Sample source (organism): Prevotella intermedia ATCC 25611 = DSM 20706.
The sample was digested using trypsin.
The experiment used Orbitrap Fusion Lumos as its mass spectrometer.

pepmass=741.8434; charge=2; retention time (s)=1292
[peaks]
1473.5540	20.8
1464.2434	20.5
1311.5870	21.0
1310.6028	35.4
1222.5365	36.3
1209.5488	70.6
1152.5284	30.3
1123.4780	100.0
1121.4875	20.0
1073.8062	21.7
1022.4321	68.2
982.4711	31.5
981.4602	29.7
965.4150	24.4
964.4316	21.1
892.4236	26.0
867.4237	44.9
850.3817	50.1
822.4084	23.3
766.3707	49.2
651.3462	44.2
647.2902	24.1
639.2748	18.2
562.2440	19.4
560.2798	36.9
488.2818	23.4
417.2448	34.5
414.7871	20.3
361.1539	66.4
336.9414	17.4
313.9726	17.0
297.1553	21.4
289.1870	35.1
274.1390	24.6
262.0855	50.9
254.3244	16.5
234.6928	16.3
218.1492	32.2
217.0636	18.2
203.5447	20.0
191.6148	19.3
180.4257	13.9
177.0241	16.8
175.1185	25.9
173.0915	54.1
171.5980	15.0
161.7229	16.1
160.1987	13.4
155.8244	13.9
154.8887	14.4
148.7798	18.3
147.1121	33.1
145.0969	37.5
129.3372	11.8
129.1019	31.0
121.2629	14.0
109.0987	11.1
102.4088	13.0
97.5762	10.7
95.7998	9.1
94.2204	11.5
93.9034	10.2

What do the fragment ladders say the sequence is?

The precursor is at m/z 741.8434, its charge is 2+, and its neutral mass is 1481.672 Da.

From the C-terminus, the y series, with water plus one proton (19.018) as its origin:
y1 147.1121: +128.0943 = K
y2 218.1492: +71.0371 = A
y3 289.1870: +71.0378 = A
y4 417.2448: +128.0578 = Q
y5 488.2818: +71.0370 = A
y6 651.3462: +163.0644 = Y
y7 766.3707: +115.0245 = D
y8 867.4237: +101.0530 = T
y9 981.4602: +114.0365 = N
y11 1152.5284: +171.0682 = maybe G + N; order not shown
y12 1209.5488: +57.0204 = G
y13 1310.6028: +101.0540 = T
The last y ion falls 172.08 short of MH+, which corresponds to maybe A + T; order not shown

b ladder from the N-terminus, baseline proton = 1.007:
b2 173.0915: +172.0842 = maybe A + T; order not shown
b3 274.1390: +101.0475 = T

Reading, N- to C-terminus: {172.0842}TG{171.0682}NTDYAQAAK (unresolved stretches are given as masses).

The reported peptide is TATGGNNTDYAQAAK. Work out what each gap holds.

- TA: calculated 172.085, observed 172.0842
- GN: calculated 171.064, observed 171.0682
Peptide mass: 1481.675 Da (calculated).

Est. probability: 0.99
Fragment assignments:
ion	m/z
y_1	147.1121
y_2	218.1492
y_3	289.1870
y_4	417.2448
y_5	488.2818
y_6	651.3462
y_7	766.3707
y_8	867.4237
y_9	981.4602
y_11	1152.5284
y_12	1209.5488
y_13	1310.6028
b_2	173.0915
b_3	274.1390
y_1-H2O	129.1019
y_9-NH3	964.4316
y_13-NH3²⁺	647.2902
a_2	145.0969
y_9 M+1	982.4711